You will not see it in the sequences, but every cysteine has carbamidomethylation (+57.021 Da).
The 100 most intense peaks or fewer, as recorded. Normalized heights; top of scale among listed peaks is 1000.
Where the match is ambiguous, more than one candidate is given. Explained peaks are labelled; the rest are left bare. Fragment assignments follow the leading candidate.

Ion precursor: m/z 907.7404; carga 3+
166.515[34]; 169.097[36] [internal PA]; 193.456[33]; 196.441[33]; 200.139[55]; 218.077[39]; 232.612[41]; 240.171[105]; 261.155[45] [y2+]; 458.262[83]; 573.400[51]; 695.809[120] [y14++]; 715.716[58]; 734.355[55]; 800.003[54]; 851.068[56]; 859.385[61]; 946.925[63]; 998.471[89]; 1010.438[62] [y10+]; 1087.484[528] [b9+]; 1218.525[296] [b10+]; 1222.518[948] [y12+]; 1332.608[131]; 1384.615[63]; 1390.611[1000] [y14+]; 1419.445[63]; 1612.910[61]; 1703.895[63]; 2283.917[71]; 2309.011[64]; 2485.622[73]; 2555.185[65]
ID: HIVSWGYEDMLPAPDSNTGSSSENK
Confidence: highly likely
Mods: none | Calculated mass: 2720.2024 Da | Explained intensity: 66% | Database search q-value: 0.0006 | Taxon: Mus musculus | Observed mass: 2720.199 Da

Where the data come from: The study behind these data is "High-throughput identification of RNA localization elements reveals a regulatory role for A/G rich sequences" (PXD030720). In terms of species, the sample is from Mus musculus. Sample details: material: RNA pull-down eluate from differentiated neuronal cell lysate; extract: desthiobiotinylated RNA affinity purification. The proteins had been digested by trypsin. The measurements were made on Q Exactive HF. These are deconvoluted peaks, so an ion of higher charge, the precursor included, can appear at its 1+ m/z.